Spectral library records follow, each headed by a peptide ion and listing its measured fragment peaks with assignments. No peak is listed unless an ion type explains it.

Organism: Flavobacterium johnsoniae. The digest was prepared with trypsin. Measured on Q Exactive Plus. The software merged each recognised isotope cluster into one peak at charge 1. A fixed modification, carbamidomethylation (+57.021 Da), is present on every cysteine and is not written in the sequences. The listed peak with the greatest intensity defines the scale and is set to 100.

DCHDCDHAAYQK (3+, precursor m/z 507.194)
110.072 56 immonium H
129.102 100 y1-H2O
130.086 30 y1-NH3
136.076 33 immonium Y
147.112 46 y1
275.169 9 y2
413.128 17 b3
415.506 9 y10+++
468.852 16 y11+++
470.637 52 b7++
484.164 16 internal CDHA
509.272 13 y4
528.152 26 b4
554.234 15 y9++
622.759 12 y10++
623.204 13 b10++
803.197 9 b6
1011.304 67 b8
1082.343 95 b9
Probability correct: 99%

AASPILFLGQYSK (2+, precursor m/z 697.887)
101.072 7 immonium Q
115.086 9 a2
120.081 41 immonium F
129.102 38 y1-H2O
130.086 8 y1-NH3
136.076 37 immonium Y
143.081 25 b2
147.112 19 y1
183.149 58 internal PI-CO
185.092 14 internal SP
211.144 25 internal PI
227.176 10 internal IL
230.115 10 b3
234.145 14 y2
280.166 19 internal SPI-H2O
298.175 24 internal SPI
324.228 9 internal PIL
397.210 15 y3
582.292 38 y5
695.367 34 y6
842.444 86 y7
937.533 17 y8-H2O
955.522 100 y8
1165.660 18 y10
Probability correct: 99%